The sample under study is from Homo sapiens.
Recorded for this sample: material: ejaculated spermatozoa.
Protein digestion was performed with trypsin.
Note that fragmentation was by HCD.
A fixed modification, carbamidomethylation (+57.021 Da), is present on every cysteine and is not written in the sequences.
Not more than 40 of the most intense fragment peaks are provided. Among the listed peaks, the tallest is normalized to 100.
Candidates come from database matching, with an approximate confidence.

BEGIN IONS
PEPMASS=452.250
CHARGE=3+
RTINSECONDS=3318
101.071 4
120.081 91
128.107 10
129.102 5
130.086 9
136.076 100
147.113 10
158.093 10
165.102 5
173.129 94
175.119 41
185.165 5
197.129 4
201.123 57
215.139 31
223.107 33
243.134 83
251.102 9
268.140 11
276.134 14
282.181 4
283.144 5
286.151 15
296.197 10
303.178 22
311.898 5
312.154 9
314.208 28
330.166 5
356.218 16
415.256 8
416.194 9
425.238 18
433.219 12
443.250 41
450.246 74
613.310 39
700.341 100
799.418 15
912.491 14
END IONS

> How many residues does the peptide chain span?
11 residues.

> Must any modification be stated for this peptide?
No, there is none to report.

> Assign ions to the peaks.
175.119 (y1), 303.178 (y2), 450.246 (y3), 613.310 (y4), 700.341 (y5), 912.491 (y7), 201.123 (b2), 314.208 (b3), 443.250 (b4), 158.093 (y1-NH3), 286.151 (y2-NH3), 433.219 (y3-NH3), 296.197 (b3-H2O), 425.238 (b4-H2O), 173.129 (a2), 415.256 (a4), 215.139 (int IE-CO), 223.107 (int SY-CO), 243.134 (int IE), 251.102 (int SY), 276.134 (int FQ), 356.218 (int IIE), 101.071 (immonium Q), 120.081 (immonium F), 136.076 (immonium Y)

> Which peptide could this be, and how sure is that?
SIIEIVSYFQR (very high)

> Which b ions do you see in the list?
b2, b3 and b4.